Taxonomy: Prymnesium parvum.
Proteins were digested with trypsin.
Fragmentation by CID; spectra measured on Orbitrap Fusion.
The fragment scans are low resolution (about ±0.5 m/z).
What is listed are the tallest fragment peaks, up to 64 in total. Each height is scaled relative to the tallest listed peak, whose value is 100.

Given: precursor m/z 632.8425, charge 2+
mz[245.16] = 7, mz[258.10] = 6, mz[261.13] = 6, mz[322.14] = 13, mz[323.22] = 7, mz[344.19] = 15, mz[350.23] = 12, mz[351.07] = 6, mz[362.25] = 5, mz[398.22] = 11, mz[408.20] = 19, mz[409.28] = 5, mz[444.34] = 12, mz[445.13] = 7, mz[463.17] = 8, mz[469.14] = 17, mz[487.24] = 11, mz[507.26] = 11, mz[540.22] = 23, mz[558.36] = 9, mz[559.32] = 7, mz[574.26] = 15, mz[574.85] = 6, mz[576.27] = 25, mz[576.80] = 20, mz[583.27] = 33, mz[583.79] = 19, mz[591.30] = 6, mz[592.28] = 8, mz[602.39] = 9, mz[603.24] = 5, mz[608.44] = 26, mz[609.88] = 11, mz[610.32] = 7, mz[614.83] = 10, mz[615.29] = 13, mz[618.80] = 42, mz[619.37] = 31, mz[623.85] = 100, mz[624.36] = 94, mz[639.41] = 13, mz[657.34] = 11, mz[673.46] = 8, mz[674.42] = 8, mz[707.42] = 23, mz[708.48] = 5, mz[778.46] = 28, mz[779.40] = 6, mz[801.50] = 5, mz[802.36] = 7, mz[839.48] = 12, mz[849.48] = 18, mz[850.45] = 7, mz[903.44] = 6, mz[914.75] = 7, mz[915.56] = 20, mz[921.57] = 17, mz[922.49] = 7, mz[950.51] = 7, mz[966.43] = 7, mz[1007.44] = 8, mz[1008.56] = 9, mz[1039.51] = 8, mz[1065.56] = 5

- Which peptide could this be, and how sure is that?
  {"SGLGTAAVTVFNK": 0.99}

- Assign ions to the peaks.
  261.13 → y2+
408.20 → y3+
507.26 → y4+
608.44 → y5+
707.42 → y6+
778.46 → y7+
849.48 → y8+
950.51 → y9+
258.10 → b3+
487.24 → b6+
558.36 → b7+
657.34 → b8+
591.30 → y5-NH3+
398.22 → b5-H2O+
540.22 → b7-H2O+
639.41 → b8-H2O+
839.48 → b10-H2O+
623.85 → parent-H2O++
409.28 → y3+ isotope
708.48 → y6+ isotope
779.40 → y7+ isotope
850.45 → y8+ isotope

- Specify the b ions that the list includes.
  b3, b6, b7 and b8.

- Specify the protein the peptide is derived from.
  NADH dehydrogenase [ubiquinone] flavoprotein 1, mitochondrial (AB1Y20_008439, A0AB34IT19), residues 345 to 357.

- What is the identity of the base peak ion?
  Identity of m/z 623.85: parent-H2O++ - the whole peptide after loss of water.

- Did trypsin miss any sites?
  No missed cleavages.